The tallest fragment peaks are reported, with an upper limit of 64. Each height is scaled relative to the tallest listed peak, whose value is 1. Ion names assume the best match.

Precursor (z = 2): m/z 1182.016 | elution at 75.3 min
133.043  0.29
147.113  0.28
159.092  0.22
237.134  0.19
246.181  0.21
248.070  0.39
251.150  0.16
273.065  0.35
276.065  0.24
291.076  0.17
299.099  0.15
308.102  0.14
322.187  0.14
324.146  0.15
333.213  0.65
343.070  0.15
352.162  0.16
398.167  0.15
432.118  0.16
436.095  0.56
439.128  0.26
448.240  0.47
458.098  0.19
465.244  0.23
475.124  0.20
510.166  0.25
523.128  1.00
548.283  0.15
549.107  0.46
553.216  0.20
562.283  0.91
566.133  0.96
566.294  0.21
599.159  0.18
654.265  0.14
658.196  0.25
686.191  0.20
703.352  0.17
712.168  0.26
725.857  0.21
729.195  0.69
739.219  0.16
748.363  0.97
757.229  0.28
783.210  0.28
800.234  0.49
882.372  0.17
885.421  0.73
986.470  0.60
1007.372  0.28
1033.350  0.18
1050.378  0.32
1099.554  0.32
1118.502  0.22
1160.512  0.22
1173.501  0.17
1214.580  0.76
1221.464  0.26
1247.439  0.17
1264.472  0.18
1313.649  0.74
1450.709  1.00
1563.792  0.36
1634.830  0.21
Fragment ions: 1450.709 (y12) | 748.363 (y6) | 566.133 (b4) | 562.283 (y5) | 1214.580 (y10) | 1313.649 (y11) | 885.421 (y7) | 729.195 (b5) | 333.213 (y3) | 986.470 (y8) | 436.095 (internal-C(+57.02)C(+57.02)D) | 800.234 (b6) | 448.240 (y4) | 248.070 (internal-C(+57.02)D-CO) | 1563.792 (y13) | 273.065 (b2-H2O) | 1050.378 (b8) | 1099.554 (y9) | 133.043 (imm. C(cam)) | 147.113 (y1) | 439.128 (internal-C(+57.02)DY) | 510.166 (internal-C(+57.02)DYA) | 276.065 (internal-C(+57.02)D) | 465.244 (internal-LHVD) | 159.092 (imm. W) | 246.181 (y2) | 725.857 (y12 2+) | 1634.830 (y14) | 553.216 (internal-HWND) | 237.134 (internal-HV) | 599.159 (internal-C(+57.02)C(+57.02)DY) | 1264.472 (b10) | 1173.501 (precursor-NH3 2+) | 291.076 (b2) | 251.150 (internal-LH) | 352.162 (internal-HVD) | 324.146 (internal-HW) | 322.187 (internal-ALH)
Top hit: (+43.01)-SC(+57.02)C(+57.02)DYALHVDITHWNDSVK
How sure: 99%
Alternative assignments: none
Modifications: carbamylation on the N-terminus, carbamidomethylation on C2 and carbamidomethylation on C3 | Monoisotopic mass: 2362.0107 Da | Bonds covered: 16 of 18 | Organism: Homo sapiens | Order taken from the database: S1-C2, C3-D4

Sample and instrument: Biological source: Homo sapiens. Sample details: clinical group: histologically normal; time: fetal; material: brain; extract: basic reversed-phase peptide fractionation; method: basic reversed-phase fractionation, LTQ Orbitrap Elite; fraction: 10. Proteins were proteolysed with trypsin. Fragmented using HCD.